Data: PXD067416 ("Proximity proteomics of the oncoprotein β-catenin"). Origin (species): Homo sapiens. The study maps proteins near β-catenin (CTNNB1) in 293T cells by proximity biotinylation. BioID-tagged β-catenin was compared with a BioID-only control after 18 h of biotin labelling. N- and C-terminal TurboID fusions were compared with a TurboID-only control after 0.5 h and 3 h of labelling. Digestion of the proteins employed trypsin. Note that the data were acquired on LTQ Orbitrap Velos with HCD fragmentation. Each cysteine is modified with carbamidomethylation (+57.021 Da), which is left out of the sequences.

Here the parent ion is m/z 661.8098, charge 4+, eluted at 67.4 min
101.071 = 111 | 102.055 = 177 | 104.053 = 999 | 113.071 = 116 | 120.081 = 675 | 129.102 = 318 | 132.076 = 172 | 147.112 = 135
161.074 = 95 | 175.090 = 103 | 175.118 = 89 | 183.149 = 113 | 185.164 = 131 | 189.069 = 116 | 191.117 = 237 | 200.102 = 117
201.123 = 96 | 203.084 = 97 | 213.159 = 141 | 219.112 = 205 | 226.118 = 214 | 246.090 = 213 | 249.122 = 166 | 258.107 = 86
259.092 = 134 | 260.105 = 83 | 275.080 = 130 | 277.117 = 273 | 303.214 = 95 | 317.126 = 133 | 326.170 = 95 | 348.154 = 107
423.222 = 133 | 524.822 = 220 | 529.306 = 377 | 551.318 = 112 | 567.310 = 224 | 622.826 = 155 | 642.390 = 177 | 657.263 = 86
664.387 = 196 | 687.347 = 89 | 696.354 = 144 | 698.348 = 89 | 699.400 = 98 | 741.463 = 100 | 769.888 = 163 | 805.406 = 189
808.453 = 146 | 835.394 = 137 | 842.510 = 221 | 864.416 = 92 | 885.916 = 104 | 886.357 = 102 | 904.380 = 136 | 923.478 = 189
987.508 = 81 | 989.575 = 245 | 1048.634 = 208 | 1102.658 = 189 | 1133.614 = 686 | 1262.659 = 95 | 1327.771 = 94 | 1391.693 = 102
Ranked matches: {"MNAQETATGMAFEEPIDEKKFEK": "99%"}
Backbone bonds with an ion: 13 of 22 | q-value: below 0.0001 | Protein match: 17S U2 SnRNP complex component HTATSF1 (HTATSF1, O43719) | Position in protein: 411-433 | Precursor neutral mass: 2643.210 Da
Fragment matches:
mz,ion
101.071,Imm-Q
102.055,Imm-E
104.053,Imm-M
120.081,Imm-F
129.102,y1-H2O
147.112,y1
161.074,int. GM-CO
175.090,int. MA-CO
189.069,int. GM
191.117,int. AF-CO
200.102,int. AQ
203.084,int. MA
219.112,int. AF
246.090,b2
249.122,int. FE-CO
258.107,int. QE
259.092,int. EE
260.105,int. GMA
277.117,int. FE
317.126,b3
326.170,int. PID
348.154,int. AFE
423.222,y3
551.318,y4
567.310,y9++
622.826,y10-H2O++
657.263,b6-H2O
687.347,y11-H2O++
696.354,y11++
769.888,y12++
805.406,y13++
808.453,y6
904.380,b9
923.478,y7
1133.614,y9
1262.659,y10
1391.693,y11